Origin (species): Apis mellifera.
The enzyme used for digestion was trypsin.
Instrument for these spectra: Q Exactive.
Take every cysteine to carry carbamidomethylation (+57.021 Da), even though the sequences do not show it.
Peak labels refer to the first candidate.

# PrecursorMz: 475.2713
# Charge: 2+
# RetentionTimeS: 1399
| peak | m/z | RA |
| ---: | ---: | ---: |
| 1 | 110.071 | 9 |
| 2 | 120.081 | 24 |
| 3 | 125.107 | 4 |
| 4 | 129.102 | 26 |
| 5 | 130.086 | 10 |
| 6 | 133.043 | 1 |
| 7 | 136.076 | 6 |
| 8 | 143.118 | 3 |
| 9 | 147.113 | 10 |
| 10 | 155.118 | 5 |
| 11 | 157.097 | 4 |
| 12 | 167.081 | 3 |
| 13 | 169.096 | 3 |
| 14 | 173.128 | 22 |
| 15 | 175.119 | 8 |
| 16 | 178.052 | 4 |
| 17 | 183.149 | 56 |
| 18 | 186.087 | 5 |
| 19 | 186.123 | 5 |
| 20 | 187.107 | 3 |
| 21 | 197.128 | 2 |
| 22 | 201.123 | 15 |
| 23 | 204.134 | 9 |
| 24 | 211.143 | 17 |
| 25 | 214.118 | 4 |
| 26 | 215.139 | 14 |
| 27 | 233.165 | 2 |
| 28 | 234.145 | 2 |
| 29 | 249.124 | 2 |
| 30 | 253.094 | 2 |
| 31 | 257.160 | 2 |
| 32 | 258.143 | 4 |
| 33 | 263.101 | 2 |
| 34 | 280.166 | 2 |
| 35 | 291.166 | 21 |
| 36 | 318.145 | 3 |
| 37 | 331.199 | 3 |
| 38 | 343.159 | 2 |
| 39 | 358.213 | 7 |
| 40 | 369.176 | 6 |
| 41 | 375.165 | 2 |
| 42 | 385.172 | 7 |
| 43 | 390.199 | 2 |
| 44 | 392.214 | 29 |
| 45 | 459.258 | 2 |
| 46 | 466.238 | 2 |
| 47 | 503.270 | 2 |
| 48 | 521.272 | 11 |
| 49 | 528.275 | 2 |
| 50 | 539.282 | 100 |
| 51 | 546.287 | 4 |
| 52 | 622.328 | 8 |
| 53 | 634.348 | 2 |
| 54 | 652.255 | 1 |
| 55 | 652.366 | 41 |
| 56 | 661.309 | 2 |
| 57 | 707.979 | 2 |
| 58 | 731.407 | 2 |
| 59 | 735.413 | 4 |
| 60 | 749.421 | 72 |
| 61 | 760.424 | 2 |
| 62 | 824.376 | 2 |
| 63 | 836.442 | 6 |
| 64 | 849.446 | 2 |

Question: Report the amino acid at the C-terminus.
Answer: Lysine, i.e. K.

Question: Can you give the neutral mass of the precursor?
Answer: Evaluating 2 × (m/z − 1.00728) gives 948.528 Da.

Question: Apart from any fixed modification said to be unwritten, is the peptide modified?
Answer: No, there is none to report.

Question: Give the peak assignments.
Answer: 147.113 [y1 +K], 204.134 [y2 +G], 291.166 [y3 +S], 392.214 [y4 +T], 539.282 [y5 +F], 652.366 [y6 +I], 749.421 [y7 +P], 201.123 [b2 +LS], 129.102 [y1-H2O], 130.086 [y1-NH3], 186.123 [y2-H2O], 187.107 [y2-NH3], 521.272 [y5-H2O], 731.407 [y7-H2O], 280.166 [b3-H2O], 173.128 [a2], 183.149 [int PI-CO], 211.143 [int PI], 249.124 [int FT], 358.213 [int PIF], 459.258 [int PIFT], 120.081 [imm F]

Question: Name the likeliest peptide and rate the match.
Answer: LSPIFTSGK (high)

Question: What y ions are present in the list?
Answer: y1, y2, y3, y4, y5, y6 and y7.

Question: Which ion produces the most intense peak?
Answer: For m/z 539.282, the assignment is y5: the last 5 residues (FTSGK), charge 1+.